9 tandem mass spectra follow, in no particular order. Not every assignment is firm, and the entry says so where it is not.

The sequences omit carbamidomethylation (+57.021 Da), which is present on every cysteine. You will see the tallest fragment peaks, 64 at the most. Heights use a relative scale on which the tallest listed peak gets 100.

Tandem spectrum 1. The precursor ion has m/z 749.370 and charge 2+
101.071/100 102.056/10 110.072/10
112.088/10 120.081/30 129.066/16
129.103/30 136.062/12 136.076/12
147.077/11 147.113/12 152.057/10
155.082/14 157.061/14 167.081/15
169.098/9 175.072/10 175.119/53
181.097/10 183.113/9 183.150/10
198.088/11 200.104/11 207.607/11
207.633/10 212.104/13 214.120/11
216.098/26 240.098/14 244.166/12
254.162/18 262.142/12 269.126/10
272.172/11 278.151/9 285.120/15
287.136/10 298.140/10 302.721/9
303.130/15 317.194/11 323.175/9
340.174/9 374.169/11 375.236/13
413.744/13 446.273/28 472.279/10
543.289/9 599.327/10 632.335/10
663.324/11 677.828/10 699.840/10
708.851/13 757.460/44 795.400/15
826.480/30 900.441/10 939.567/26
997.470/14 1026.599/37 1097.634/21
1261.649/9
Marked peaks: {"175.119": "y1 +R", "375.236": "y3 +SI", "446.273": "y4 +A", "757.460": "y7 +PTI", "175.072": "b2 +SS", "303.130": "b3 +Q", "374.169": "b4 +A", "826.480": "y8-H3PO4", "413.744": "y8-H3PO4++", "939.567": "y9-H3PO4", "1026.599": "y10-H3PO4", "1097.634": "y11-H3PO4", "157.061": "b2-H2O", "285.120": "b3-H2O", "147.077": "a2", "269.126": "SQA-H2O internal", "287.136": "SQA internal", "101.071": "imm. Q", "112.088": "imm. R-NH3"}
Best hit: SSQASIS[+79.9663]PTIASIR (99%)
Calculated monoisotopic mass: 1496.7236 Da; Order not fixed by the main ion series: S5-S7, P8-I10, S12-I13

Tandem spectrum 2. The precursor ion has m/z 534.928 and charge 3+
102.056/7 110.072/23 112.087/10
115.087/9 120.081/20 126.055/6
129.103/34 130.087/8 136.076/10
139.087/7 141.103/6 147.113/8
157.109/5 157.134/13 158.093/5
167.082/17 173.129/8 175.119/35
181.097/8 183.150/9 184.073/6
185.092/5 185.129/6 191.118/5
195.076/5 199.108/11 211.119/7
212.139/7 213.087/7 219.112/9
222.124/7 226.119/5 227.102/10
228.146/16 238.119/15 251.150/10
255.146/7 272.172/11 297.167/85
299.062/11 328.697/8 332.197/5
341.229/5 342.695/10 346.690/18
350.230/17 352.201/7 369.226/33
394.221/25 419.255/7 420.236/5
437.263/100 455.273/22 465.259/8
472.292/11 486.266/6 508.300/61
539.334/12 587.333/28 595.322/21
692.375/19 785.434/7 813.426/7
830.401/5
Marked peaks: {"175.119": "y1 +R", "272.172": "y2 +P", "369.226": "y3 +P", "595.322": "y5 +PE", "692.375": "y6 +P", "346.690": "y6++", "185.129": "b2 +LA", "341.229": "b3 +R", "157.109": "y1-H2O", "158.093": "y1-NH3", "255.146": "y2-NH3", "352.201": "y3-NH3", "587.333": "b5-H3PO4", "342.695": "b6-H3PO4++", "813.426": "b7-H3PO4", "157.134": "a2", "102.056": "imm. E", "112.087": "imm. R-NH3", "136.076": "imm. Y"}
Best hit: LARYT[+79.9663]PEPPEPPR (99%)
Calculated monoisotopic mass: 1601.7603 Da; Order not fixed by the main ion series: L1-A2, Y4-E7, P9-E10

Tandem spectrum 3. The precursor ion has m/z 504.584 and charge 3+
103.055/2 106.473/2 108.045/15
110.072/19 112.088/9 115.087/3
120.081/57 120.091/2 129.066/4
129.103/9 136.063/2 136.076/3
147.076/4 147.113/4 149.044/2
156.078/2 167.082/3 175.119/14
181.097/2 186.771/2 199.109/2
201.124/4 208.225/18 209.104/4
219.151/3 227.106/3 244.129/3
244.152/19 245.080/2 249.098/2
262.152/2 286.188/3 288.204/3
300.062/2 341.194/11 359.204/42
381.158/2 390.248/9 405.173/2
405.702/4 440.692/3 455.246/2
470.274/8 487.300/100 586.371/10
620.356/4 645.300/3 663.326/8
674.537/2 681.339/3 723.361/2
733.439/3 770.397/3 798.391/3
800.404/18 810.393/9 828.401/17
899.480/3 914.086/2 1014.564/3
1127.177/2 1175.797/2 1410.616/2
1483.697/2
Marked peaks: {"147.113": "y1 +K", "390.248": "y3 +SR", "487.300": "y4 +P", "244.152": "y4++", "586.371": "y5 +V", "733.439": "y6 +F", "1014.564": "y9 +PPS", "129.103": "y1-H2O", "286.188": "y2-NH3", "470.274": "y4-NH3", "620.356": "y11-H3PO4++", "681.339": "b7-H3PO4", "381.158": "b7-H2O++", "828.401": "b8-H3PO4", "147.076": "a2", "341.194": "PSR internal", "112.088": "imm. R-NH3", "120.081": "imm. F"}
Best hit: SSS[+79.9663]RPPSFVPSRK (55%) / SSSRPPS[+79.9663]FVPSRK (25%) / S[+79.9663]SSRPPSFVPSRK (15%)

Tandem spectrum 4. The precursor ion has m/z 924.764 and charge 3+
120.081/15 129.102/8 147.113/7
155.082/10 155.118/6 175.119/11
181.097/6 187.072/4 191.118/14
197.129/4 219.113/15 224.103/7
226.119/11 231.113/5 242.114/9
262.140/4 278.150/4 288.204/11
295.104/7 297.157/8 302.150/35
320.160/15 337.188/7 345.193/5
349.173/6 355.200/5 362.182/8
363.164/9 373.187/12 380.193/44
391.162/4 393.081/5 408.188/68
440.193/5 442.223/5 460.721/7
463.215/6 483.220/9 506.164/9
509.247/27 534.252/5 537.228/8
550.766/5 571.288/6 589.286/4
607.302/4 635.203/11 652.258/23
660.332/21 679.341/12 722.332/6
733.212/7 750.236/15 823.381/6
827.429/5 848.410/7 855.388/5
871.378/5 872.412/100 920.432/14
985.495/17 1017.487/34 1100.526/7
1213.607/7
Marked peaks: {"147.113": "y1 +K", "262.140": "y2 +D", "349.173": "y3 +S", "463.215": "y4 +N", "534.252": "y5 +A", "722.332": "y7 +ST", "823.381": "y8 +T", "920.432": "y9 +P", "460.721": "y9++", "1017.487": "y10 +P", "509.247": "y10++", "219.113": "b2 +AF", "320.160": "b3 +T", "129.102": "y1-H2O", "1100.526": "y11-H3PO4", "550.766": "y11-H3PO4++", "1213.607": "y12-H3PO4", "607.302": "y12-H3PO4++", "848.410": "y18-H3PO4++", "302.150": "b3-H2O", "373.187": "b4-H2O", "191.118": "a2", "224.103": "PGS-H2O internal", "226.119": "APG internal", "242.114": "PGS internal", "297.157": "PGAA internal", "355.200": "PGSL internal", "483.220": "PGAAGE internal", "120.081": "imm. F"}
Best hit: AFTAPGSLSFPGAAGELT[+79.9663]PPTSTANSDK (99%)
Calculated monoisotopic mass: 2771.2691 Da; Order not fixed by the main ion series: A1-F2, A4-T18, S22-T23

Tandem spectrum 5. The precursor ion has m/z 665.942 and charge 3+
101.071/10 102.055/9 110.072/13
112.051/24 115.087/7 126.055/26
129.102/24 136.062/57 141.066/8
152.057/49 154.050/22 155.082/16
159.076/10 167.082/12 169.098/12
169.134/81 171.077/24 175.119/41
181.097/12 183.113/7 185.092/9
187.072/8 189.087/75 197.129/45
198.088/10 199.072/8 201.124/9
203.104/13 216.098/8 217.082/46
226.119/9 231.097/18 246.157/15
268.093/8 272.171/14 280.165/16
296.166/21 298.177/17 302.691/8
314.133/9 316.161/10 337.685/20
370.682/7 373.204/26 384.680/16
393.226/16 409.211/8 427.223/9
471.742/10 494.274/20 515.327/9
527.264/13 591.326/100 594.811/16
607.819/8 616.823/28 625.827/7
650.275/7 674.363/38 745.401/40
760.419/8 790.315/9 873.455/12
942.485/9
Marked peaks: {"175.119": "y1 +R", "246.157": "y2 +A", "393.226": "y3 +F", "494.274": "y4 +T", "591.326": "y5 +P", "296.166": "y5++", "217.082": "b2 +SE", "314.133": "b3 +P", "674.363": "y6-H3PO4", "337.685": "y6-H3PO4++", "745.401": "y7-H3PO4", "373.204": "y7-H3PO4++", "873.455": "y9-H3PO4", "199.072": "b2-H2O", "189.087": "a2", "280.165": "PVT-H2O internal", "298.177": "PVT internal", "101.071": "imm. Q", "102.055": "imm. E"}
Best hit: SEPVTESQS[+79.9663]GAAT[+79.9663]PTFAR (50%) / SEPVTES[+79.9663]QSGAAT[+79.9663]PTFAR (35%) / SEPVT[+79.9663]ESQSGAAT[+79.9663]PTFAR (10%)

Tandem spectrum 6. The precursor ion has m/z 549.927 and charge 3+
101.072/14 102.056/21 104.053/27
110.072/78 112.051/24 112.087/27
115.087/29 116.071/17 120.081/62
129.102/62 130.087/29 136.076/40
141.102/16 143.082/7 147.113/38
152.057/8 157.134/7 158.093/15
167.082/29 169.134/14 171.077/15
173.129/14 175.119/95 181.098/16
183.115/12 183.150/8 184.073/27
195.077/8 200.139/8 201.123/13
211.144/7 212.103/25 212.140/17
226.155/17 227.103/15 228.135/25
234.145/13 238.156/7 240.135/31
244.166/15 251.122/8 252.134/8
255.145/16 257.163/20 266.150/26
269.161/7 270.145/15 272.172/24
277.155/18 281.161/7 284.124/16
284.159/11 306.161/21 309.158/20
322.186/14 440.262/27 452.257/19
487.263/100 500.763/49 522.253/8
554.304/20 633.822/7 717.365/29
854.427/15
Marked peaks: {"175.119": "y1 +R", "272.172": "y2 +P", "440.262": "y4 +PA", "554.304": "y5 +N", "717.365": "y6 +Y", "854.427": "y7 +H", "633.822": "y11++", "158.093": "y1-NH3", "255.145": "y2-NH3", "171.077": "b2-H3PO4", "284.159": "b3-H3PO4", "266.150": "PAP internal", "110.072": "imm. H", "112.087": "imm. R-NH3", "136.076": "imm. Y"}
Best hit: S[+79.9663]TLNLNAHYNPAPR (50%) / ST[+79.9663]LNLNAHYNPAPR (45%)

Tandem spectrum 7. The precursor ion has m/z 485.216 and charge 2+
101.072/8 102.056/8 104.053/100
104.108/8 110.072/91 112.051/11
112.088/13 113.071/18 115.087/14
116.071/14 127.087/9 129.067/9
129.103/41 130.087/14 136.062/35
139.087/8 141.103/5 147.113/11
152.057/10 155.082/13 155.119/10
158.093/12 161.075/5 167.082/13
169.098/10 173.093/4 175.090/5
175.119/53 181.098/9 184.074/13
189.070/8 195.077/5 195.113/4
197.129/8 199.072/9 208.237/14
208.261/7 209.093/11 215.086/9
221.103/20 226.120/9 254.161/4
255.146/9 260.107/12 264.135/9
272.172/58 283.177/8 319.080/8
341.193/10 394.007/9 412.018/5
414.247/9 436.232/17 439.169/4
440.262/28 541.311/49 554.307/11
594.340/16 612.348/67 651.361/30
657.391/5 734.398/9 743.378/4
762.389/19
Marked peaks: {"175.119": "y1 +R", "272.172": "y2 +P", "260.107": "b2 +QM", "158.093": "y1-NH3", "254.161": "y2-H2O", "255.146": "y2-NH3", "612.348": "y6-H3PO4", "743.378": "y7-H3PO4", "101.072": "a1", "436.232": "precursor-H3PO4++", "104.053": "imm. M", "112.088": "imm. R-NH3"}
Best hit: QMT[+79.9663]GVTPR (60%) / QMTGVT[+79.9663]PR (40%)

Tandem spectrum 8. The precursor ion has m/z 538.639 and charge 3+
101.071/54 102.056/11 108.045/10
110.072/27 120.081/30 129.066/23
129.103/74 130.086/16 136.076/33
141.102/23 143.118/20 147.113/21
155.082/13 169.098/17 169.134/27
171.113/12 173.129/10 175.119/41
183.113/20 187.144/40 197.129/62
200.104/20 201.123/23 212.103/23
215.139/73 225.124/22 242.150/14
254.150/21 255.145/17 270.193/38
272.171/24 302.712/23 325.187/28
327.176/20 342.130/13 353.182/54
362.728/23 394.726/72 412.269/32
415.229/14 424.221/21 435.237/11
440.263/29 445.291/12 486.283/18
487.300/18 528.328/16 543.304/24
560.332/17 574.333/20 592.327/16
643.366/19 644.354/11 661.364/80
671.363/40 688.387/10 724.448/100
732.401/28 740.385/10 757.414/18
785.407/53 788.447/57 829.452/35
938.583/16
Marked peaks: {"175.119": "y1 +R", "445.291": "y4 +AKA", "592.327": "y5 +M[+15.9949]", "788.447": "y7 +PV", "394.726": "y7++", "528.328": "y5-CH4SO", "724.448": "y7-CH4SO", "362.728": "y7-CH4SO++", "938.583": "y9-CH4SO", "225.124": "b2-H2O", "353.182": "b3-H2O", "424.221": "b4-H2O", "102.056": "a1", "215.139": "a2", "242.150": "AAV internal", "101.071": "imm. Q"}
Best hit: EIQAAVTIPVM[+15.9949]AKAR (90%)
Calculated monoisotopic mass: 1612.8971 Da; Order not fixed by the main ion series: E1-I8, P9-V10, A12-A14

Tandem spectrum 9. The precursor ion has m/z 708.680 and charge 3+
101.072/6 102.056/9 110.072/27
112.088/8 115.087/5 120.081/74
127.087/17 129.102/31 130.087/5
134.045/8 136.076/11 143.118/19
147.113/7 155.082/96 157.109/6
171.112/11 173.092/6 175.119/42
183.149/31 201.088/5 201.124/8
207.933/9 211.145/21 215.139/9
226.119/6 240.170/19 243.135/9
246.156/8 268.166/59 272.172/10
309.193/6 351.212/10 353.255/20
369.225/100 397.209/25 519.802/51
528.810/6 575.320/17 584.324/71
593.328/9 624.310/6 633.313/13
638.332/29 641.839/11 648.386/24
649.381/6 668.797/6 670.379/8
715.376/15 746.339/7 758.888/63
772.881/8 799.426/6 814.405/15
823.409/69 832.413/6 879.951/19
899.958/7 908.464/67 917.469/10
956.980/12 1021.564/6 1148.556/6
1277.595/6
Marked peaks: {"175.119": "y1 +R", "272.172": "y2 +P", "369.225": "y3 +P", "633.313": "y10++", "211.145": "b2 +LP", "268.166": "b3 +G", "157.109": "y1-H2O", "351.212": "y3-H2O", "648.386": "y6-H3PO4", "519.802": "y9-H3PO4++", "584.324": "y10-H3PO4++", "624.310": "y10-H2O++", "641.839": "y11-H3PO4++", "715.376": "y12-H3PO4++", "758.888": "y13-H3PO4++", "823.409": "y14-H3PO4++", "879.951": "y15-H3PO4++", "908.464": "y16-H3PO4++", "956.980": "y17-H3PO4++", "183.149": "a2", "240.170": "a3", "127.087": "PG-CO internal", "143.118": "GI-CO internal", "155.082": "PG internal", "171.112": "GI internal", "215.139": "IE-CO internal", "243.135": "IE internal", "397.209": "PGIE internal", "102.056": "imm. E", "110.072": "imm. H", "112.088": "imm. R-NH3", "120.081": "imm. F"}
Best hit: LPGIESFDEPHRPLS[+79.9663]PPR (99%)
Calculated monoisotopic mass: 2123.0201 Da; Order not fixed by the main ion series: L1-P2, I4-D8, E9-S15

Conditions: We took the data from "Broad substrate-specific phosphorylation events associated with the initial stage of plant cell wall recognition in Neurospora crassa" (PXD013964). The biological source of the sample is Neurospora crassa. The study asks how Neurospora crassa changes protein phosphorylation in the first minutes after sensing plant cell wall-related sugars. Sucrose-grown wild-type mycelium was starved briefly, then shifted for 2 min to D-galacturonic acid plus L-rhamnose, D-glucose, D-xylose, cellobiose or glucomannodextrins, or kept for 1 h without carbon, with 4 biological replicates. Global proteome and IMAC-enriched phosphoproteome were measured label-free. enzyme=trypsin. The instrument used was Q Exactive.